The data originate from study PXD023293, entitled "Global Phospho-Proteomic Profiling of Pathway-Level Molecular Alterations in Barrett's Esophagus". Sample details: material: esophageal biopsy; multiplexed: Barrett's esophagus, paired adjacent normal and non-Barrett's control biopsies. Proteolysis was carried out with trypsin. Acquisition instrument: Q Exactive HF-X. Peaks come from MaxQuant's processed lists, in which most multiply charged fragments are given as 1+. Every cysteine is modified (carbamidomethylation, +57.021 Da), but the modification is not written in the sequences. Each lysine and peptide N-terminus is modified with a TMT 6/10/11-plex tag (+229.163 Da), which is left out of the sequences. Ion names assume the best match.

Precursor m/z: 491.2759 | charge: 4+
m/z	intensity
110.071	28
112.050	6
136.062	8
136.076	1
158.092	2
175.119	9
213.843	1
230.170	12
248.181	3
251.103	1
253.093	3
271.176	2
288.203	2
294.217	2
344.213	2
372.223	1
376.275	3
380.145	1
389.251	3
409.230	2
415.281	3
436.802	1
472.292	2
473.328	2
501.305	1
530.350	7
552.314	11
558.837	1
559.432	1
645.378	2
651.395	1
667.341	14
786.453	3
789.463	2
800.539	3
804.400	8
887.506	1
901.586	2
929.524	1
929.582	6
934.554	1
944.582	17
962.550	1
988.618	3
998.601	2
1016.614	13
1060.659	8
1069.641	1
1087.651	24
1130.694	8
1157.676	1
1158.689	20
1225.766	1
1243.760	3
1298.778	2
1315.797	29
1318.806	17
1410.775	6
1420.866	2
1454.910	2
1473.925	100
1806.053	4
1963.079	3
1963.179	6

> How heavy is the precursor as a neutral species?
The neutral mass is 1961.074 Da, from (m/z − 1.00728) × 4.

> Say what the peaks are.
y(1) +R = 175.119; y(2) +L = 288.203; y(3) +T = 389.251; y(4) +Y = 552.314; y(5) +D = 667.341; y(6) +H = 804.400; b(1) +N = 344.213; b(3) +VK = 800.539; b(4) +E = 929.582; b(5) +S = 1016.614; b(6) +A = 1087.651; b(7) +A = 1158.689; b(9) +HD = 1410.775; y(1)-NH3 = 158.092; y(2)-NH3 = 271.176; y(3)-NH3 = 372.223; b(5)-H2O = 998.601; b(6)-H2O = 1069.641; a(4) = 901.586; a(5) = 988.618; a(7) = 1130.694; internal DYT = 380.145; internal KESA = 645.378; immonium H = 110.071; immonium Y = 136.076; whole tag = 230.170

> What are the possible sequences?
NVKESAAHDYTLR [99%]

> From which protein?
Tyrosine-protein phosphatase non-receptor type 11 (PTPN11, Q06124), residues 387 to 399.

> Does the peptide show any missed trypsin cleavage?
1 skipped, after K3.

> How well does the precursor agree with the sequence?
The deviation from the calculated m/z of 491.2757 is +0.4 ppm.